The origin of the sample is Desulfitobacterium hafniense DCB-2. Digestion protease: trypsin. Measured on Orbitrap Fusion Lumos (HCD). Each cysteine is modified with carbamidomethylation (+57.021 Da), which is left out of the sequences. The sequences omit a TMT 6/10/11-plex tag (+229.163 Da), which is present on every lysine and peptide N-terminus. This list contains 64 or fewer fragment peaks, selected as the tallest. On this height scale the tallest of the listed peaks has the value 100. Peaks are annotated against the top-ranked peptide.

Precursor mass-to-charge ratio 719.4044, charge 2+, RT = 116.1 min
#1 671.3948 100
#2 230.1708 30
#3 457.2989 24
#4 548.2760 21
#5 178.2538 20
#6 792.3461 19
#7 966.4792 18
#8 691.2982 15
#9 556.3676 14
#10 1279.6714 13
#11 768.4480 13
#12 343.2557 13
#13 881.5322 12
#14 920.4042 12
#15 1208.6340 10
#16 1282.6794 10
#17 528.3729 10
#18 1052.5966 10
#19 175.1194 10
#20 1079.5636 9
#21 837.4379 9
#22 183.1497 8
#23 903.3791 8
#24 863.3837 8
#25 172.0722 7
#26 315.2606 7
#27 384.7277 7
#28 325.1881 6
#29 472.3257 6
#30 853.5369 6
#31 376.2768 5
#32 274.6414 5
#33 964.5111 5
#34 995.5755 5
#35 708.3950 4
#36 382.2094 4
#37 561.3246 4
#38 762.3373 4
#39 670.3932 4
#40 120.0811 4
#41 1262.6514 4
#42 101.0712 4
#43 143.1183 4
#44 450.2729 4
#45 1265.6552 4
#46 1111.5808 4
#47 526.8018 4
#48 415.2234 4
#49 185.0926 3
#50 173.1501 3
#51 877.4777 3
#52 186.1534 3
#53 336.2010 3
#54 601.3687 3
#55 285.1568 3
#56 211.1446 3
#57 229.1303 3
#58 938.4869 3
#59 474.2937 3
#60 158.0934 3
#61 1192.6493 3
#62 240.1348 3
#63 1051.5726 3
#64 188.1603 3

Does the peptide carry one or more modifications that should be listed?
No, none.

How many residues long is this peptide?
Peptide length = 10 residues.

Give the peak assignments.
175.12 [y1] | 472.33 [y4] | 601.37 [y5] | 877.48 [y7] | 964.51 [y8] | 1111.58 [y9] | 474.29 [b2] | 561.32 [b3] | 708.40 [b4] | 837.44 [b5] | 966.48 [b6] | 1079.56 [b7] | 1192.65 [b8] | 158.09 [y1-NH3] | 229.13 [y2-NH3] | 938.49 [a6] | 1051.57 [a7] | 120.08 [imm(F)] | 230.17 [intact tag]

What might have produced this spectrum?
1. PFSFEELLAR: very high

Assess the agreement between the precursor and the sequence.
The theoretical value, m/z 719.4006, yields a relative error of +5.3 ppm.

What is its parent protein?
Stage 0 sporulation protein A homolog (Dhaf_1005, B8FYH8), residues 107 to 116.